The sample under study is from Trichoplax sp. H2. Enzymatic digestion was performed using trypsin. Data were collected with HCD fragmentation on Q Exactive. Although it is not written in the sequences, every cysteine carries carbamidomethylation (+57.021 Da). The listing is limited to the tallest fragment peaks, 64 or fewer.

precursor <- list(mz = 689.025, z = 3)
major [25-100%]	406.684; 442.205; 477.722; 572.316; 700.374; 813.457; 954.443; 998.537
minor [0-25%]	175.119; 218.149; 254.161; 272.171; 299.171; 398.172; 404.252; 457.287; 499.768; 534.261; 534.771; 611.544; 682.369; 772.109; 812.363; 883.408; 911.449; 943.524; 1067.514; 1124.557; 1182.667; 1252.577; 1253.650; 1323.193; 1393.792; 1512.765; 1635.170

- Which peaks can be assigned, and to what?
  457.287 (y(4)), 572.316 (y(5)), 700.374 (y(6)), 813.457 (y(7)), 998.537 (y(9)), 499.768 (y(9)^2), 1182.667 (y(11)), 254.161 (b(2)), 812.363 (b(7)), 406.684 (b(7)^2), 883.408 (b(8)), 442.205 (b(8)^2), 954.443 (b(9)), 477.722 (b(9)^2), 1067.514 (b(10)), 534.261 (b(10)^2), 1124.557 (b(11)), 911.449 (b(17)^2), 682.369 (y(6)-H2O), 398.172 (b(7)-NH3^2), 299.171 (internal LGQ)

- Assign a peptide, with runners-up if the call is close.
  RPSQDNNAALGQIQDGRPK
Assignment confidence: confident, 99%

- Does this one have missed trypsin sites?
  No, none.

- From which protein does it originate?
  SASH1/NUB1 homeodomain-like domain-containing protein (TRIADDRAFT_60944, B3S9K9, Trichoplax adhaerens), residues 99 to 117.

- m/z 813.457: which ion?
  Assignment for m/z 813.457: y(7), i.e. the last 7 residues (IQDGRPK), charge 1+.

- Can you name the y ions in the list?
  y4, y5, y6, y7, y9 and y11.